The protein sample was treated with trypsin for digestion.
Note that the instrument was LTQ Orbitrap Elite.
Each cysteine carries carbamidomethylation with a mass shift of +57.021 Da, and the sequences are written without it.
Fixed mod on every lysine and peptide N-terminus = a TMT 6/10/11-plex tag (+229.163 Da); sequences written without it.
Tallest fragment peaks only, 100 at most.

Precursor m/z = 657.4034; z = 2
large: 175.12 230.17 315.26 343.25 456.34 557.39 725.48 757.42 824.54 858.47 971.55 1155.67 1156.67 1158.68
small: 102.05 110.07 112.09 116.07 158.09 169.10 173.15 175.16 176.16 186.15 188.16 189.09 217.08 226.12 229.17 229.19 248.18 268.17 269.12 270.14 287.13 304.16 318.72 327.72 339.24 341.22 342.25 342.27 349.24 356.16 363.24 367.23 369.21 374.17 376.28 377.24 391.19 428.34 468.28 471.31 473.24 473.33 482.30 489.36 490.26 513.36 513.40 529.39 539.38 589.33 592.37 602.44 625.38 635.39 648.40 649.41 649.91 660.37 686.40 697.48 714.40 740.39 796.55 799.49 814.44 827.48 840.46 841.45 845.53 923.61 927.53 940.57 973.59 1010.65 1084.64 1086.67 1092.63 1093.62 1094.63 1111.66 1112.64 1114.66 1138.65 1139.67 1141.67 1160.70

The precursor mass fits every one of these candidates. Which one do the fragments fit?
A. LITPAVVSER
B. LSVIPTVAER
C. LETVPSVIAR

The answer is A, LITPAVVSER. Count of matched b and y ions: 16 for A, 6 for B and 4 for C.

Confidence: 99%
Peak identities:
102.05  imm(E)
112.09  imm(R-NH3)
158.09  y(1)-NH3
169.10  internal-PA
175.12  y(1)
189.09  internal-SE-CO
217.08  internal-SE
230.17  cleaved tag
268.17  internal-PAV
270.14  internal-TPA
287.13  y(2)-NH3
304.16  y(2)
315.26  a(1)
343.25  b(1)
367.23  internal-PAVV
369.21  internal-TPAV
374.17  y(3)-NH3
391.19  y(3)
428.34  a(2)
456.34  b(2)
473.24  y(4)-NH3
490.26  y(4)
529.39  a(3)
539.38  b(3)-H2O
557.39  b(3)
589.33  y(5)
648.40  p-H2O(2+)
660.37  y(6)
697.48  a(5)
725.48  b(5)
740.39  y(7)-NH3
757.42  y(7)
796.55  a(6)
824.54  b(6)
840.46  y(8)-H2O
841.45  y(8)-NH3
858.47  y(8)
923.61  b(7)
971.55  y(9)
1010.65  b(8)